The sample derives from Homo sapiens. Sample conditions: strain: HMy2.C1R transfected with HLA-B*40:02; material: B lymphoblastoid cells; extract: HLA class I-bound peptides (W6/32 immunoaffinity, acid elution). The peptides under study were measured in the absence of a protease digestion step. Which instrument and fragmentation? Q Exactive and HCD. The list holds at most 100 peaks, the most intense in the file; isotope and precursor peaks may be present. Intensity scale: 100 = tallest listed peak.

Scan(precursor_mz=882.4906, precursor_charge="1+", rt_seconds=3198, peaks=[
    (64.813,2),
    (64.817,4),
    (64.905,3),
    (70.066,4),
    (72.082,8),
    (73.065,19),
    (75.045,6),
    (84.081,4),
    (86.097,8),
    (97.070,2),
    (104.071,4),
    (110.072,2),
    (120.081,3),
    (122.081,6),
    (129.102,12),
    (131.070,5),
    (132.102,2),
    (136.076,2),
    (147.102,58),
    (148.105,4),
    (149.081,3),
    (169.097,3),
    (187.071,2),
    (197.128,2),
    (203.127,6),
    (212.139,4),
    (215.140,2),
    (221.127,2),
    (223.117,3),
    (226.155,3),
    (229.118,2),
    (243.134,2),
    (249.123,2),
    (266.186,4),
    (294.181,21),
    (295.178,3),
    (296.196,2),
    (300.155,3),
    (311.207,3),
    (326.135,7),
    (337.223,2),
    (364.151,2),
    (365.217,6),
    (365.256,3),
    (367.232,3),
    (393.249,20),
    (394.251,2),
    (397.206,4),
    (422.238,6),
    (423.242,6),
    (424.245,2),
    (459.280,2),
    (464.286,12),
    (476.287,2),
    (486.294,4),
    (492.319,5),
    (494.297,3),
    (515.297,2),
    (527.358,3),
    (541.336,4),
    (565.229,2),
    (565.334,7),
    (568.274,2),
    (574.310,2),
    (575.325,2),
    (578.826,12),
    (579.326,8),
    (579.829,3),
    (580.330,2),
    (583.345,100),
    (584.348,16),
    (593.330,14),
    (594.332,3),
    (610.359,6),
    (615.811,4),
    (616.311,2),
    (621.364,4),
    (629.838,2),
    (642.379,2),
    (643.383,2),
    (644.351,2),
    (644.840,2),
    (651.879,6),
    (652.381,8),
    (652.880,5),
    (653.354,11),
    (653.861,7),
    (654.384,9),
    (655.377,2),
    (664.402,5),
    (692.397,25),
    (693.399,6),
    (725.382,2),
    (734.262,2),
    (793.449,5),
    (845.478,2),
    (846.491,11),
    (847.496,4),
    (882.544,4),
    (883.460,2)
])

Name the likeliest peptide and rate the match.
VEAPPVVTA - 99%

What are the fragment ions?
583.345 (y6) | 692.397 (b7) | 294.181 (PPV internal) | 393.249 (PPVV internal) | 584.348 (y6 M+1) | 593.330 (b6) | 654.384 (y7) | 72.082 (imm V) | 565.334 (y6-H2O) | 365.217 (APPV internal) | 693.399 (b7 M+1) | 664.402 (a7) | 793.449 (b8) | 486.294 (y5) | 70.066 (imm P) | 397.206 (b4) | 300.155 (b3) | 494.297 (PPVVT internal) | 594.332 (b6 M+1) | 394.251 (PPVV internal M+1) | 229.118 (b2) | 575.325 (b6-H2O) | 296.196 (PVV internal)

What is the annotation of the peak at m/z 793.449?
The signal at m/z 793.449 corresponds to b8, namely the first 8 residues (VEAPPVVT), charge 1+.

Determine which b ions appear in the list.
b2, b3, b4, b6, b7 and b8.

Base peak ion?
m/z: 583.345 | Ion: y6 | Description: the last 6 residues (PPVVTA), charge 1+

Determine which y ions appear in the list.
y5, y6 and y7.